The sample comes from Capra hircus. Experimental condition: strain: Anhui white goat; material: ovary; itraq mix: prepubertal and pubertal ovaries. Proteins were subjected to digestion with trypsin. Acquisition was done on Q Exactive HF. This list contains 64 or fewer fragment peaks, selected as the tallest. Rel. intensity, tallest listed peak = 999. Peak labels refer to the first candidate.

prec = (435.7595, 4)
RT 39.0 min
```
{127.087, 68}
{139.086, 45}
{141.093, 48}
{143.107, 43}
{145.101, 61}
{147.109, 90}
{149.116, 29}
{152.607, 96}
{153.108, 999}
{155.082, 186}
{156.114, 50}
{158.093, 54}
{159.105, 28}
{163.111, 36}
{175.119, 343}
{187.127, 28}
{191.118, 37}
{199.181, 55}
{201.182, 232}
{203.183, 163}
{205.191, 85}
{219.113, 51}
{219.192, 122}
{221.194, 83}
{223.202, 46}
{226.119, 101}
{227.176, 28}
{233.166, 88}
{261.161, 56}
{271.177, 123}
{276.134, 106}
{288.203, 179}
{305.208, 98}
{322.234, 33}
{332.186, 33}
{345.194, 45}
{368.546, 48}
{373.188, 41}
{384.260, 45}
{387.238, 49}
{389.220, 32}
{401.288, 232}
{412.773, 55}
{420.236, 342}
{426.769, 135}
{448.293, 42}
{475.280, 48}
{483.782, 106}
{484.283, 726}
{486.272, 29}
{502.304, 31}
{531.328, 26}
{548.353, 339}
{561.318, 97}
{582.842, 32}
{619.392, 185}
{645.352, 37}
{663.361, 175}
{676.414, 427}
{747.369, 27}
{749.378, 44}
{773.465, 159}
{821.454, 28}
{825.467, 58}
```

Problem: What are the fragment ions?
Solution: 175.119: y1 +R, 288.203: y2 +I, 401.288: y3 +L, 548.353: y4 +F, 619.392: y5 +A, 676.414: y6 +G, 773.465: y7 +P, 387.238: y7++, 420.236: b1 +[+304.2054]-D, 426.769: b2++ +K[+304.2054], 484.283: b3++ +D, 561.318: b5++ +PG, 158.093: y1-NH3, 271.177: y2-NH3, 384.260: y3-NH3, 531.328: y4-NH3, 475.280: b3-H2O++, 127.087: internal-PG-CO, 155.082: internal-PG, 191.118: internal-AF-CO, 199.181: internal-LI-CO, 219.113: internal-AF, 226.119: internal-PGA, 227.176: internal-LI, 233.166: internal-FL-CO, 261.161: internal-FL, 276.134: internal-GAF, 373.188: internal-PGAF, 389.220: internal-GAFL, 486.272: internal-PGAFL

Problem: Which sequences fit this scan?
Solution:
1. [+304.2054]-DK[+304.2054]DPGAFLIR - 0.99

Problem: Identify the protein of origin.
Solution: Tensin-2 (TNS2, A0A452DSA4), residues 1156 to 1165.

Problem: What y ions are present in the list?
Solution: y1, y2, y3, y4, y5, y6 and y7.

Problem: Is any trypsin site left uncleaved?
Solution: Cleavage was missed after K2, for a total of 1.

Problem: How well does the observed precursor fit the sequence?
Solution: theoretical_mz=435.7621; error=-5.9 ppm.